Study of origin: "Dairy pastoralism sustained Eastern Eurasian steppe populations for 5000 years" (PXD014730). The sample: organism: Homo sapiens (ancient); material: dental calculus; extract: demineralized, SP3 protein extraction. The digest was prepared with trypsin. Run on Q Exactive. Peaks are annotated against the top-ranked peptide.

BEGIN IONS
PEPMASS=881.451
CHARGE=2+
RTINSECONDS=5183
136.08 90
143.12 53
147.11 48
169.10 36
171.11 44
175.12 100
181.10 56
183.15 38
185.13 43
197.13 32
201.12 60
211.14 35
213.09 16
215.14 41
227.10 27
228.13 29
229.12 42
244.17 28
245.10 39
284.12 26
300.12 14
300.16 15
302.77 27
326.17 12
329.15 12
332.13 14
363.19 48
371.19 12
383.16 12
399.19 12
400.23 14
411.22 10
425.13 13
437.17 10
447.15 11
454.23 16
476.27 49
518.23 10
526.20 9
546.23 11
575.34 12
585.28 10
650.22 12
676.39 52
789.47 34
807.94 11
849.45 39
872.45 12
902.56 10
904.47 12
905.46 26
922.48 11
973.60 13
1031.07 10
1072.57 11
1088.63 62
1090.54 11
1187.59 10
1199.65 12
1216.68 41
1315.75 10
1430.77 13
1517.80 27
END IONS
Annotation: 147.11 = y1, 181.10 = b2-CH4SO, 245.10 = b2, 300.12 = internal PSD, 300.16 = internal DAL, 332.13 = b3, 363.19 = y3, 383.16 = b4-CH4SO, 399.19 = internal PSDV, 447.15 = b4, 476.27 = y4, 518.23 = a5, 546.23 = b5, 575.34 = y5, 676.39 = y6, 789.47 = y7, 807.94 = y15²⁺, 849.45 = precursor-CH4SO²⁺, 872.45 = precursor-H2O²⁺, 902.56 = y8, 973.60 = y9, 1088.63 = y10, 1199.65 = y11-NH3, 1216.68 = y11, 1315.75 = y12, 1430.77 = y13, 1517.80 = y14
Putative peptide: M[+15.9949]PSDVQDALITVLSEK
Match confidence: 0.99
Not ruled out: n/a
Mods: oxidation on M1; Chemical formula: C75H128N18O28S; Calculated mass: 1760.8866 Da; Cleavages seen: 14 of 15; Measured neutral mass: 1760.887 Da; Stretches of unproven order: S14-E15